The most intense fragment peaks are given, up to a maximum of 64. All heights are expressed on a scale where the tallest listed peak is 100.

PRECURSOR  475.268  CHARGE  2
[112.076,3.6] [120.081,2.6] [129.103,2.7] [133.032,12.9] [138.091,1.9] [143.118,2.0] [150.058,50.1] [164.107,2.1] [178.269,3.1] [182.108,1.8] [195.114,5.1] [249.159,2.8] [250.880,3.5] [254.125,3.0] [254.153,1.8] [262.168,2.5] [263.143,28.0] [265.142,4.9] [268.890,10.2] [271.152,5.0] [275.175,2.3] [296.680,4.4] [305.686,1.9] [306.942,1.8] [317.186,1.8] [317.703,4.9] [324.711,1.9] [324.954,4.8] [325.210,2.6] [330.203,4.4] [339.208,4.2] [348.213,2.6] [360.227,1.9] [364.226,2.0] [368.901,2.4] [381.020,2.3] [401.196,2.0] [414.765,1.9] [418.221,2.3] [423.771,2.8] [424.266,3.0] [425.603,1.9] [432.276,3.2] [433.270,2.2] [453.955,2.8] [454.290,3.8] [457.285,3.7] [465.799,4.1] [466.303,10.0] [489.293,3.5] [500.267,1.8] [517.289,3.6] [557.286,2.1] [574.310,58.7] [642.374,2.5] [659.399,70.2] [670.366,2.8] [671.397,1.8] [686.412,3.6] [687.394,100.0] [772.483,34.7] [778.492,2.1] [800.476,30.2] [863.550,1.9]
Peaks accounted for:
150.058 y1 +M
263.143 y2 +L
271.152 b2 +NR
418.221 b3 +F
517.289 b4 +V
574.310 b5 +G
687.394 b6 +I
800.476 b7 +L
254.125 b2-NH3
401.196 b3-NH3
500.267 b4-NH3
557.286 b5-NH3
670.366 b6-NH3
489.293 a4
659.399 a6
772.483 a7
120.081 imm(F)
Leading candidate: NRFVGILM (confidence 99%)
PTMs: none; Elemental formula: C43H72N12O10S; Intensity explained: 72%; From protein: Transmembrane 9 superfamily member 4 (TM9SF4, Q92544); Position in protein: 498-505; Organism: Homo sapiens; Order not shown by the fragments: N1-R2

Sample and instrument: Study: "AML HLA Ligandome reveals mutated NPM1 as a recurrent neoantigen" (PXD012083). Organism of origin: Homo sapiens. Experimental condition: clinical group: acute myeloid leukemia; extract: HLA-bound peptides (immunoprecipitation). No protease was used to prepare these peptides. Fragmentation used: HCD.